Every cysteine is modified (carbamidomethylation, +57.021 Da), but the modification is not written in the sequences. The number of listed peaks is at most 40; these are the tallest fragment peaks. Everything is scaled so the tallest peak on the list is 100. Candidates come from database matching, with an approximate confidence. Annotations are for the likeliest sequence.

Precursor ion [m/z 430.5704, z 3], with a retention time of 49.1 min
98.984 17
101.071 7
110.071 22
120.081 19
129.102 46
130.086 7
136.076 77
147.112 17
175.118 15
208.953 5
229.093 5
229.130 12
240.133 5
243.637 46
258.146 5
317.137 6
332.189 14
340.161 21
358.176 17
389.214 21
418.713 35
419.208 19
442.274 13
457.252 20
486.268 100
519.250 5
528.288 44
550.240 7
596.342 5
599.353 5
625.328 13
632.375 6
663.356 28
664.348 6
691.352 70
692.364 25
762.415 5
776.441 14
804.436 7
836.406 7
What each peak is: Imm-Q (101.071) | y1-H2O (129.102) | y1-NH3 (130.086) | Imm-Y (136.076) | y1 (147.112) | b4²⁺ (229.130) | y5²⁺ (243.637) | y2-NH3 (258.146) | y3 (332.189) | int(PGGQ) (340.161) | y4 (389.214) | b4 (457.252) | y5 (486.268) | b5 (528.288) | y6 (599.353) | a6 (663.356) | b6 (691.352) | y7 (762.415) | a7 (776.441) | b7 (804.436)
Putative peptide: SRNVAYLPGGQK
Certainty: confident
Modifications: none
Molecular formula: C56H92N18O17
Monoisotopic mass: 1288.6888 Da
Precursor error: +0.5 ppm
Bonds covered: 7 of 11
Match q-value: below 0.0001
Source protein: Prohibitin (NEMVEDRAFT_v1g177481, A7RG85)
Species: Nematostella vectensis
Observed mass: 1288.689 Da
Residues whose order the peaks leave open: S1-V4, G10-Q11

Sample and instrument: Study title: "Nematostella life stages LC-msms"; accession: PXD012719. The sample comes from Nematostella vectensis. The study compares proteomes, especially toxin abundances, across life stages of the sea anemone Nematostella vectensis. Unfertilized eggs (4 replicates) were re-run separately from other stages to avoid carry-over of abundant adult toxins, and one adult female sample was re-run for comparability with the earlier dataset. Protein digestion was performed with trypsin. Acquisition: HCD on Q Exactive.